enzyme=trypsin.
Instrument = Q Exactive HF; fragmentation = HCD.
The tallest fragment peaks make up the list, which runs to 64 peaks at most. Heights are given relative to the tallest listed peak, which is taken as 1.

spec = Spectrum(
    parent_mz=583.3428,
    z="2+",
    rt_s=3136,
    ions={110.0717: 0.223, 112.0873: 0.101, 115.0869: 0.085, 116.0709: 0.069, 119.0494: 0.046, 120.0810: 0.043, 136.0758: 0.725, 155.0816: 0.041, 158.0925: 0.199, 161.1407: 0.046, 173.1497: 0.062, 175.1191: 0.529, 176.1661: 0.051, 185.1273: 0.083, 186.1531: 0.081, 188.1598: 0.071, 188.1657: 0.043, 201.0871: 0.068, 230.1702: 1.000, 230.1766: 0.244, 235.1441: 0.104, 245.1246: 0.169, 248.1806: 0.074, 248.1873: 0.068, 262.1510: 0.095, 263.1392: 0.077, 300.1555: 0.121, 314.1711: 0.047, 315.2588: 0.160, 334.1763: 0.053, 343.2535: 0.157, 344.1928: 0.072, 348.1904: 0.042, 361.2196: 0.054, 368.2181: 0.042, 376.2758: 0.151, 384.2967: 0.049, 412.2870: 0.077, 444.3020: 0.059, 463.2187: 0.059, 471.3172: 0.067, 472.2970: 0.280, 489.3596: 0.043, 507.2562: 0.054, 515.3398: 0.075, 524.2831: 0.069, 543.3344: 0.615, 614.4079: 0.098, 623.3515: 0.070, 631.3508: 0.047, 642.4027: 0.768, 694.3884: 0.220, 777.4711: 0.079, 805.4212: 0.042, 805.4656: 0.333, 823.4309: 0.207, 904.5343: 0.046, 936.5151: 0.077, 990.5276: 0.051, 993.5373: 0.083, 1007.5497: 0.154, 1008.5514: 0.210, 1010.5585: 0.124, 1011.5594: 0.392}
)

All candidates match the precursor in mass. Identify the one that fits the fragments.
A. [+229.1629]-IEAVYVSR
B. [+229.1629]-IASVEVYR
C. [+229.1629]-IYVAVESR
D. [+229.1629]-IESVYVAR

A; [+229.1629]-IEAVYVSR.

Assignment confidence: 99%
Ion assignments:
- intact tag, 230.17
- b4, 642.40
- immonium Y, 136.08
- b3, 543.33
- y1, 175.12
- b5, 805.47
- b2, 472.30
- y6, 694.39
- y7, 823.43
- y1-NH3, 158.09
- y2-NH3, 245.12
- a1, 315.26
- b1, 343.25
- int. EAV, 300.16
- int. VY-CO, 235.14
- immonium R-NH3, 112.09
- a4, 614.41
- y2, 262.15
- a5, 777.47
- int. VY, 263.14
- a3, 515.34
- y3-NH3, 344.19
- y5, 623.35
- y4, 524.28
- int. EA, 201.09
- int. EAVY, 463.22
- a2, 444.30
- y4-NH3, 507.26
- y3, 361.22
- int. AVY, 334.18
- b6, 904.53
- y7-H2O, 805.42